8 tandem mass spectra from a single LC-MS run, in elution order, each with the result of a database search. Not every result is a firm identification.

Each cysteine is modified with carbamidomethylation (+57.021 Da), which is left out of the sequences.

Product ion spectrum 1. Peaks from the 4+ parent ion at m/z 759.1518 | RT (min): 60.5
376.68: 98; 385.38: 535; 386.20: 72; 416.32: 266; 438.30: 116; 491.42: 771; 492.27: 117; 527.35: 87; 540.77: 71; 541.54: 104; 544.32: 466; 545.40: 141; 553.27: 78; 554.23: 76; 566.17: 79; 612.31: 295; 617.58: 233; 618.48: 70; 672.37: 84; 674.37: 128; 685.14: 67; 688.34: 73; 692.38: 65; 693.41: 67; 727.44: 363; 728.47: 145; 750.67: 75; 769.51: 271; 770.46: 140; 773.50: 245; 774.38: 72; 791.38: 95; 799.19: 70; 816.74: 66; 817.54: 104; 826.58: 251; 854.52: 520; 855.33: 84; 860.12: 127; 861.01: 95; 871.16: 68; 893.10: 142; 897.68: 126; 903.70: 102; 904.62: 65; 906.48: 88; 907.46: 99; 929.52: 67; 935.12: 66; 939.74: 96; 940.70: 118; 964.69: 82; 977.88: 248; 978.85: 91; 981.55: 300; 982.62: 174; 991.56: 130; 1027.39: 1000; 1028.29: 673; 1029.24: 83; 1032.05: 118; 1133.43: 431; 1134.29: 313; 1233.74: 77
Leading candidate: SGAAAVLAEHVTDADLPHVVVPDPQQGLAR
Posterior probability: 99%
Precursor error: +3.3 ppm
Explained intensity: 46%
Protein's organism: Cutibacterium granulosum
Assigned peaks: [(385.38, "y7++"), (416.32, "y4"), (491.42, "y9++"), (527.35, "y5-NH3"), (540.77, "y10++"), (544.32, "y5"), (545.40, "y5 isotope"), (672.37, "y6"), (769.51, "y7"), (860.12, "y24+++"), (871.16, "y16++"), (897.68, "y17-H2O++"), (906.48, "y17++"), (907.46, "b10"), (977.88, "b20++"), (981.55, "y9"), (982.62, "y9 isotope"), (1027.39, "b21++"), (1133.43, "b23++")]

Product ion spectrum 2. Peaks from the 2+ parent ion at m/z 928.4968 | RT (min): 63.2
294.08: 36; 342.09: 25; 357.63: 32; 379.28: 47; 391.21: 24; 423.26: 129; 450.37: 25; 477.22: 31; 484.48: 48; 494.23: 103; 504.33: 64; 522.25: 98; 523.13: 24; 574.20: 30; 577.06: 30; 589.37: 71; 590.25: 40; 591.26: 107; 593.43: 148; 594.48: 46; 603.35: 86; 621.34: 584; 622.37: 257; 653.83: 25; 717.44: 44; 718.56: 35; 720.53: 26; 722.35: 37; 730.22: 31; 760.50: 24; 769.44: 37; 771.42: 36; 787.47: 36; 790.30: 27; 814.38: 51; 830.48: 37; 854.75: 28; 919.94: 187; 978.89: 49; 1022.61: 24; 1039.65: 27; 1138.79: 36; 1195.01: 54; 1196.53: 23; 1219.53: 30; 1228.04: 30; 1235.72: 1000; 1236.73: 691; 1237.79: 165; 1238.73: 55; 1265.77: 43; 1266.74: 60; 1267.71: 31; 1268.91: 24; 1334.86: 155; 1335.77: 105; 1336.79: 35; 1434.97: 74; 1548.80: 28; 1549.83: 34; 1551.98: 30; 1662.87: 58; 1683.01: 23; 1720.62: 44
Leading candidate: HGLDVVPSQANFVLFGR
Posterior probability: 90%
Precursor error: +2.7 ppm
Explained intensity: 67%
Protein's organism: Cutibacterium granulosum
Assigned peaks: [(379.28, "y3"), (423.26, "b4"), (494.23, "a5"), (504.33, "b5-H2O"), (522.25, "b5"), (523.13, "b5 isotope"), (591.26, "y5"), (593.43, "a6"), (603.35, "b6-H2O"), (621.34, "b6"), (622.37, "b6 isotope"), (717.44, "y13++"), (720.53, "y6-H2O"), (787.47, "b8-H2O"), (1138.79, "y10"), (1235.72, "y11"), (1236.73, "y11 isotope"), (1265.77, "b12"), (1334.86, "y12"), (1335.77, "y12 isotope"), (1548.80, "y14")]

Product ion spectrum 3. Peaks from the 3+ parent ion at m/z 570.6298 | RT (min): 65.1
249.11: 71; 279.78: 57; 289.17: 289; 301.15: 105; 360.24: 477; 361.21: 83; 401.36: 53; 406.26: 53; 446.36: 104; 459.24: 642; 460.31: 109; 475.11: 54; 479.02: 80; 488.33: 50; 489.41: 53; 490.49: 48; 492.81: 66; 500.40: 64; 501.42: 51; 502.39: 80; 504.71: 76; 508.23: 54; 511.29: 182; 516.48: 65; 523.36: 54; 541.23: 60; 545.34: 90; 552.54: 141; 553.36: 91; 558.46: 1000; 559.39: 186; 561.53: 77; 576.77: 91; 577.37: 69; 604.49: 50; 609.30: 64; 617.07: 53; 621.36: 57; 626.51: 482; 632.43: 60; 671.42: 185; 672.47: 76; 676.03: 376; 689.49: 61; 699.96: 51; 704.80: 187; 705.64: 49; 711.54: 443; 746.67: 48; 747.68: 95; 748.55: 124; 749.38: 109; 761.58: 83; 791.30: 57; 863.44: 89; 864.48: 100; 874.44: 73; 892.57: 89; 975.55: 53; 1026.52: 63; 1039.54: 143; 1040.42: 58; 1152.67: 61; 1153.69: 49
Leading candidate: TSTSDDLATFIVVANR
Posterior probability: 99%
Precursor error: +2.6 ppm
Explained intensity: 64%
Assigned peaks: [(279.78, "y5++"), (289.17, "y2"), (360.24, "y3"), (361.21, "y3 isotope"), (459.24, "y4"), (511.29, "b10-H2O++"), (552.54, "y10++"), (558.46, "y5"), (559.39, "y5 isotope"), (576.77, "b11++"), (626.51, "b12++"), (671.42, "y6"), (672.47, "y6 isotope"), (676.03, "b13++"), (711.54, "b14++"), (761.58, "y14++"), (791.30, "b8"), (874.44, "b9-H2O"), (892.57, "b9"), (1039.54, "b10"), (1040.42, "b10 isotope"), (1152.67, "b11"), (1153.69, "b11 isotope")]

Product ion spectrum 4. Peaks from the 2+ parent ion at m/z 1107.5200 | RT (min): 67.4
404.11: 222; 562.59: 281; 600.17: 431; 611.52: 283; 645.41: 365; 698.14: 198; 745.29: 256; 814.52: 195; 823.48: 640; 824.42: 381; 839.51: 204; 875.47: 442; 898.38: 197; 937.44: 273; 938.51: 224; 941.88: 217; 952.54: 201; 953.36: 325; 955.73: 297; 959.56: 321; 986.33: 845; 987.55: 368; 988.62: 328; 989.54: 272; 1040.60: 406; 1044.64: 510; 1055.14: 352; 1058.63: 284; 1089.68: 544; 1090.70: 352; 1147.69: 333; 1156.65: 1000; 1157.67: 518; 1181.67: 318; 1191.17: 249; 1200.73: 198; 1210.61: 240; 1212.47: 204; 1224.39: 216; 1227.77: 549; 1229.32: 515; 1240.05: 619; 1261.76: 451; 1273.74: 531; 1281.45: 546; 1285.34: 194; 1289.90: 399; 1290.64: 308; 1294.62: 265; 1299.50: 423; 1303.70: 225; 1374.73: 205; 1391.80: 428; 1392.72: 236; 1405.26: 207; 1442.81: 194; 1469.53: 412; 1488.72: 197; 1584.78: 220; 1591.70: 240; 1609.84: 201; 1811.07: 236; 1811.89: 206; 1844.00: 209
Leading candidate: VGTLGVEMEAAGLYGCAMAEGK
Posterior probability: 90%
Precursor error: +4.0 ppm
Explained intensity: 31%
Assigned peaks: [(823.48, "y8"), (824.42, "y8 isotope"), (959.56, "a10"), (986.33, "y9"), (1040.60, "b11-H2O"), (1058.63, "b11"), (1156.65, "y11"), (1157.67, "y11 isotope"), (1200.73, "a13"), (1210.61, "y12-NH3"), (1227.77, "y12"), (1391.80, "b14"), (1392.72, "b14 isotope"), (1811.07, "b18"), (1811.89, "b18 isotope"), (1844.00, "y18")]

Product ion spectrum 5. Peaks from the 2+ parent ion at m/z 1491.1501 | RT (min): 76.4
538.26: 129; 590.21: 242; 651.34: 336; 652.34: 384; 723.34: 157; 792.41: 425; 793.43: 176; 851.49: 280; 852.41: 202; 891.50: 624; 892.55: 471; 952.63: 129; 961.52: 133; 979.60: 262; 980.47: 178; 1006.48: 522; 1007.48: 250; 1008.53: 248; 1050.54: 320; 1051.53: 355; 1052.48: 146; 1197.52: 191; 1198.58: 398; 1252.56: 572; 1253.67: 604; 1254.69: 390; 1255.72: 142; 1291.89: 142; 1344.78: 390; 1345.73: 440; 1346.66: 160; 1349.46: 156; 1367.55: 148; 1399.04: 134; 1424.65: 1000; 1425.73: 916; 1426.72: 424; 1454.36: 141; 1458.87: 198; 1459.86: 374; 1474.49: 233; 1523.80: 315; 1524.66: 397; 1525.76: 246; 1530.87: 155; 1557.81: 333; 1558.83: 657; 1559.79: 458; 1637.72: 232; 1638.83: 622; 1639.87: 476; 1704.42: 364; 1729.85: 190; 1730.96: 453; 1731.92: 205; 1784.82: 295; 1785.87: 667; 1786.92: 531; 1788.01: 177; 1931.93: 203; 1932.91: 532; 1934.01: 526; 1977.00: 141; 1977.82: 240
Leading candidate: GEVDHIAEQAFFNVGDMDDVMANWDR
Posterior probability: 99%
Precursor error: +3.4 ppm
Explained intensity: 44%
Protein's organism: Cutibacterium granulosum
Assigned peaks: [(538.26, "b5"), (590.21, "y4"), (651.34, "b6"), (792.41, "y6"), (793.43, "y6 isotope"), (851.49, "b8"), (891.50, "y7"), (961.52, "b9-H2O"), (979.60, "b9"), (980.47, "b9 isotope"), (1006.48, "y8"), (1007.48, "y8 isotope"), (1050.54, "b10"), (1197.52, "b11"), (1252.56, "y10"), (1253.67, "b23++"), (1344.78, "b12"), (1367.55, "y11"), (1424.65, "y12"), (1425.73, "y12 isotope"), (1458.87, "b13"), (1523.80, "y13"), (1557.81, "b14"), (1637.72, "y14"), (1729.85, "b16"), (1784.82, "y15"), (1931.93, "y16")]

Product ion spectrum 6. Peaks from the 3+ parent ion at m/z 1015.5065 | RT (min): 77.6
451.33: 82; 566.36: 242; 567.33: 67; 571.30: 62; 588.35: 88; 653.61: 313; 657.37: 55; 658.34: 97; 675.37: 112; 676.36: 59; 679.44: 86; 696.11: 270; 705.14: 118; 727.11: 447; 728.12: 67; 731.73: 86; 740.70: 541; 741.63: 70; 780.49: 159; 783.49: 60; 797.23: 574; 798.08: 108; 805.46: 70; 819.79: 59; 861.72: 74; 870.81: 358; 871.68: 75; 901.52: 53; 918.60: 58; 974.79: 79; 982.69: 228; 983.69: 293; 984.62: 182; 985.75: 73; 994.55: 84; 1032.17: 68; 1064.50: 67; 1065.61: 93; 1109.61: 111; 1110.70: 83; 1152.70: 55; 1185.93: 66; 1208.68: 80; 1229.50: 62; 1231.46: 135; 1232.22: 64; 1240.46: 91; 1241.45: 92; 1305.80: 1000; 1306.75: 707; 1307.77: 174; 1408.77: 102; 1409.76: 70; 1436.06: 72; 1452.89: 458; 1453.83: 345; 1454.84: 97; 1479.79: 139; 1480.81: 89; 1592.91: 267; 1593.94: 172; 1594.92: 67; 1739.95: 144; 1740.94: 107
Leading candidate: ATLGNMSPEYGSTVAIFPVDDVTLDYLR
Posterior probability: 99%
Precursor error: +4.2 ppm
Explained intensity: 79%
Protein's organism: Cutibacterium granulosum
Assigned peaks: [(451.33, "y3"), (566.36, "y4"), (567.33, "y4 isotope"), (571.30, "b6-NH3"), (588.35, "b6"), (653.61, "y11++"), (657.37, "b7-H2O"), (658.34, "b7-NH3"), (675.37, "b7"), (676.36, "b7 isotope"), (679.44, "y5"), (696.11, "b14-H2O++"), (705.14, "b14++"), (727.11, "y12++"), (731.73, "b15-H2O++"), (740.70, "b15++"), (780.49, "y6"), (783.49, "y13++"), (797.23, "b16++"), (870.81, "b17++"), (901.52, "b9"), (994.55, "y8"), (1064.50, "b10"), (1109.61, "y9"), (1110.70, "y9 isotope"), (1185.93, "y21++"), (1229.50, "y22++"), (1231.46, "b24-H2O++"), (1240.46, "b24++"), (1305.80, "y11"), (1306.75, "y11 isotope"), (1408.77, "b14"), (1409.76, "b14 isotope"), (1436.06, "b27++"), (1452.89, "y12"), (1453.83, "y12 isotope"), (1479.79, "b15"), (1480.81, "b15 isotope"), (1592.91, "b16"), (1593.94, "b16 isotope"), (1739.95, "b17"), (1740.94, "b17 isotope")]

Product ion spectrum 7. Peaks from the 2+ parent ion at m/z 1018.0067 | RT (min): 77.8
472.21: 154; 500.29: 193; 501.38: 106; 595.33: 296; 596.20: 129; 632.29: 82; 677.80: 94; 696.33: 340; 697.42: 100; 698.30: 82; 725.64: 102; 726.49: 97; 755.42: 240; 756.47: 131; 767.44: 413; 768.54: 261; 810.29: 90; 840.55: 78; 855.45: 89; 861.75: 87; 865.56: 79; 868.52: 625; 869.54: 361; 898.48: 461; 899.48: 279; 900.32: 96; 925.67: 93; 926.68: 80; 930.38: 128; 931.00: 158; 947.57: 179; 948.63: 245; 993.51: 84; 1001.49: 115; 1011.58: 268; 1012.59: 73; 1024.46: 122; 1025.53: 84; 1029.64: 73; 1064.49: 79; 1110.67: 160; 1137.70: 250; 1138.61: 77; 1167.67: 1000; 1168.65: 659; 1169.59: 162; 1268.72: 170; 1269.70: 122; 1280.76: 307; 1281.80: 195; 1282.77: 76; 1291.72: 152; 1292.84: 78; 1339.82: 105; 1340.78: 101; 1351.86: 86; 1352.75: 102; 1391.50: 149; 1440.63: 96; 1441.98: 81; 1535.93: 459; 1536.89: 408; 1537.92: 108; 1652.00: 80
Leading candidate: ALEADPSAIGVLMATAM(+15.99)MAR
Posterior probability: 55%
Also possible: ALEADPSAIGVLMATAMM(+15.99)AR (confidence 45%)
Assigned peaks under the best match: [(500.29, "b5"), (595.33, "y5"), (596.20, "y5 isotope"), (696.33, "y6"), (697.42, "y6 isotope"), (755.42, "b8"), (756.47, "b8 isotope"), (767.44, "y7"), (768.54, "y7 isotope"), (840.55, "a9"), (861.75, "y17++"), (868.52, "b9"), (869.54, "b9 isotope"), (898.48, "y8"), (899.48, "y8 isotope"), (925.67, "b10"), (993.51, "y9-H2O"), (1011.58, "y9"), (1012.59, "y9 isotope"), (1024.46, "b11"), (1025.53, "b11 isotope"), (1110.67, "y10"), (1137.70, "b12"), (1138.61, "b12 isotope"), (1167.67, "y11"), (1168.65, "y11 isotope"), (1268.72, "b13"), (1269.70, "b13 isotope"), (1280.76, "y12"), (1281.80, "y12 isotope"), (1339.82, "b14"), (1340.78, "b14 isotope"), (1351.86, "y13"), (1535.93, "y15"), (1536.89, "y15 isotope")]

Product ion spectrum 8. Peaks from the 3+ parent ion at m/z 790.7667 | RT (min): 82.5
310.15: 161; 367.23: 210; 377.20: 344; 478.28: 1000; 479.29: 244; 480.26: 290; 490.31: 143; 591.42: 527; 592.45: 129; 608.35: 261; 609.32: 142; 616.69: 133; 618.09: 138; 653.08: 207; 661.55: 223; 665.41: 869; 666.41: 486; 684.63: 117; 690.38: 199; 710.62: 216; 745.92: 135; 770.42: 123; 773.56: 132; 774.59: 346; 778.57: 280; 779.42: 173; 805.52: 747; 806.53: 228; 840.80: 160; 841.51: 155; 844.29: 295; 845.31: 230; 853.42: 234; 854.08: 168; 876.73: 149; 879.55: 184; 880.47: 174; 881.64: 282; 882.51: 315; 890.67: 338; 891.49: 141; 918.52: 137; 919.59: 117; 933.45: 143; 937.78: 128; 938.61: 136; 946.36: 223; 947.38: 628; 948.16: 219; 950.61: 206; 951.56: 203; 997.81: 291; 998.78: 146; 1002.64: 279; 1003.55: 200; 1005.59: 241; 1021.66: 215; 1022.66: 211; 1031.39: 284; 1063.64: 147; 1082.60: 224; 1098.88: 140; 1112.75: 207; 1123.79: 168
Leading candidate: AGFIGIHAWGILESIDVLTMAR
Posterior probability: 90%
Precursor error: +9.1 ppm
Explained intensity: 37%
Assigned peaks: [(377.20, "y3"), (478.28, "y4"), (479.29, "y4 isotope"), (591.42, "y5"), (592.45, "y5 isotope"), (690.38, "y6"), (774.59, "b15-H2O++"), (805.52, "y7"), (806.53, "y7 isotope"), (881.64, "b17-H2O++"), (890.67, "b17++"), (918.52, "y8"), (947.38, "b18++"), (997.81, "b19++"), (1005.59, "y9"), (1098.88, "b21++")]

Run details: Material from Cutibacterium granulosum DSM 20700 was analysed. Protease for the digest: trypsin. MS instrument: Orbitrap Fusion Lumos | fragmentation: CID. The fragment scans are low resolution (about ±0.5 m/z).